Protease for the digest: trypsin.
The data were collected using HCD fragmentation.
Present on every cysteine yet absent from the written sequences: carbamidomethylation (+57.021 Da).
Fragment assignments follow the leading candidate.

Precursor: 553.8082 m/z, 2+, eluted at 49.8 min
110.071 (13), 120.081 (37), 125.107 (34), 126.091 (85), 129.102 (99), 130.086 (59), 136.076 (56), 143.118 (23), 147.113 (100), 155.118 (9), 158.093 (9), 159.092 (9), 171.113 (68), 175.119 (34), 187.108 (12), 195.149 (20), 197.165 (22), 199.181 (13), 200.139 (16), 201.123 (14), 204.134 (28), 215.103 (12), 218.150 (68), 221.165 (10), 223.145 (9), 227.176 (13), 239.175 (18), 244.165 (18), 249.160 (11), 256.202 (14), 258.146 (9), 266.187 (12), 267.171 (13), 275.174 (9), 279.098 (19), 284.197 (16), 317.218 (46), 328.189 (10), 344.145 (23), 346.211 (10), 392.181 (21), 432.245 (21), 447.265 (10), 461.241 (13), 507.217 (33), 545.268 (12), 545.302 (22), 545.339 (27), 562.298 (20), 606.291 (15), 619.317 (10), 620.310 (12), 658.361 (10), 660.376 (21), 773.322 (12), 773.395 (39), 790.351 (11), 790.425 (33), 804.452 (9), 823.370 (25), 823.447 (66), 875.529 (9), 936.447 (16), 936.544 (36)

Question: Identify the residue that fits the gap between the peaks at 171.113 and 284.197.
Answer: A difference of 113.084 is observed; it matches leucine or isoleucine (L/I), residue mass 113.084.

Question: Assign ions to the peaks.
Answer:
- y1-H2O, 129.102
- y1-NH3, 130.086
- immonium Y, 136.076
- a1, 143.118
- y1, 147.113
- b1, 171.113
- y2-H2O, 200.139
- y2-NH3, 201.123
- y2, 218.150
- a2, 256.202
- b2-H2O, 266.187
- b2-NH3, 267.171
- b2, 284.197
- y3, 317.218
- IDV internal, 328.189
- DID internal, 344.145
- LYD internal, 392.181
- y4, 432.245
- b3, 447.265
- b4-NH3, 545.268
- p-NH3 2+, 545.302

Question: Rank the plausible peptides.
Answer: (+42.01)-KLYDIDVAK, 99%

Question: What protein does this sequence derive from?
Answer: Large ribosomal subunit protein uL23 (RPL23A, P62750), residues 115 to 123.

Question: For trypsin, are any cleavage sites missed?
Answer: 1: after K1.